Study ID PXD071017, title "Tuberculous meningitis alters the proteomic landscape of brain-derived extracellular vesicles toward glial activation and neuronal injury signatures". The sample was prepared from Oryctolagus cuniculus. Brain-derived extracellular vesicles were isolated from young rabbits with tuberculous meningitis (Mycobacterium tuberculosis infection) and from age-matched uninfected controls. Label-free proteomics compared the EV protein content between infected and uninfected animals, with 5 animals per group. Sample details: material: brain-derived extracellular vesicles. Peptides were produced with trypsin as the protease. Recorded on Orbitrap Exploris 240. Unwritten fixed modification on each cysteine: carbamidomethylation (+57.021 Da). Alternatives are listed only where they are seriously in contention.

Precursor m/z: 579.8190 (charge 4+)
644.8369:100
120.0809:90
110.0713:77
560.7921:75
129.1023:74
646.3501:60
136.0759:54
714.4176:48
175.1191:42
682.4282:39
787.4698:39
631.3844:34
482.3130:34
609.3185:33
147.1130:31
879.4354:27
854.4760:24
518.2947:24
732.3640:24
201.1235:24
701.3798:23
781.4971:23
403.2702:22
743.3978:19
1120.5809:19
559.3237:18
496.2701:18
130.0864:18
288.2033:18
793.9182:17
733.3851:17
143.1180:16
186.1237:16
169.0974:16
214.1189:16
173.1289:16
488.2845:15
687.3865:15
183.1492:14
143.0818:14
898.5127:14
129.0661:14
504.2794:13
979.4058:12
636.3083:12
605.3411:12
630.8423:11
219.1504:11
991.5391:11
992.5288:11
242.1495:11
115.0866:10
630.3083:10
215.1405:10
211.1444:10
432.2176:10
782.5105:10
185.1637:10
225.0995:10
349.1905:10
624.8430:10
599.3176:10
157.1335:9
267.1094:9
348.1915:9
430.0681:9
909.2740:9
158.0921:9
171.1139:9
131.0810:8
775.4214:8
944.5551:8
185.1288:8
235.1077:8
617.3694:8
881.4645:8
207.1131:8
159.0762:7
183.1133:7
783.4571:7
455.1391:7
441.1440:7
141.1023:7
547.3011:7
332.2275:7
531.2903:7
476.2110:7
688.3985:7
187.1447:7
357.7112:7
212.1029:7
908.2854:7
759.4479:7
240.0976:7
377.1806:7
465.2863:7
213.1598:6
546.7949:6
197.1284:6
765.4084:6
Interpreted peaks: {"imm. H": 110.0713, "y1-H2O": 129.1023, "y1-NH3": 130.0864, "y1": 147.1130, "y3": 332.2275, "b6-NH3++": 348.1915, "y4": 403.2702, "b9++": 496.2701, "y5": 518.2947, "b10++": 560.7921, "b5": 599.3176, "b11++": 609.3185, "y6": 631.3844, "b12++": 644.8369, "b13++": 701.3798, "b14++": 765.4084, "y8": 787.4698, "b15++": 793.9182, "b8": 854.4760, "b9": 991.5391, "b10": 1120.5809}
Peptide: RLEAELAAHEPAIQGVLDAGKK
Confidence: 99%
Other candidates: none close
Mods: none | Calculated mass: 2315.2597 Da | Precursor error: -5.5 ppm | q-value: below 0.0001 | Organism: Oryctolagus cuniculus | Neutral mass: 2315.247 Da
Probably mixed in: KIDGDTIIFSNVQER, 3+, precursor 578.97. Ions: y1 175.1191, y4 531.2903, b6 630.3083, y6 732.3640, b7 743.3978, y7 879.4354